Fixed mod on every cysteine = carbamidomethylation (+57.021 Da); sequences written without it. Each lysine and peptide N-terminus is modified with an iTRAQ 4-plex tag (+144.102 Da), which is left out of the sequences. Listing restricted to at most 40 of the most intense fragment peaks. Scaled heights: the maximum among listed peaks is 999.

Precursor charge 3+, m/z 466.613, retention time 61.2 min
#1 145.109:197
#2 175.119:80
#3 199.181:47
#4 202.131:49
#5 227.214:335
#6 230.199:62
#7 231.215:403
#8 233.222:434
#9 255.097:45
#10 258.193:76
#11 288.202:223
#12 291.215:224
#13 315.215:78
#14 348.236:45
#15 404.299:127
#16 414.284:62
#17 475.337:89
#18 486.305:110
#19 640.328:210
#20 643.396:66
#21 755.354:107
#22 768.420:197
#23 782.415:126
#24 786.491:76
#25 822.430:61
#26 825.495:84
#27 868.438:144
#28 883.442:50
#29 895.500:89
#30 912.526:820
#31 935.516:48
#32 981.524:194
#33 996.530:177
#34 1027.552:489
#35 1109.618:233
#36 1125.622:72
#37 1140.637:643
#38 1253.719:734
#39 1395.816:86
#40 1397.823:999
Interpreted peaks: nothing assigned
Assignment: unidentified

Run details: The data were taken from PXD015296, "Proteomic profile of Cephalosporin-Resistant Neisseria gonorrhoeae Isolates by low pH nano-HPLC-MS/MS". Source species: Neisseria gonorrhoeae. Experimental condition: material: cells; medium: GC agar; time: 20 h growth; extract: whole-cell lysate, tryptic peptides; itraq channels: reference strain ATCC 49226 (114) and three cephalosporin-resistant clinical isolates (115, 116, 117). Digest: trypsin. Instrument of acquisition: Q Exactive.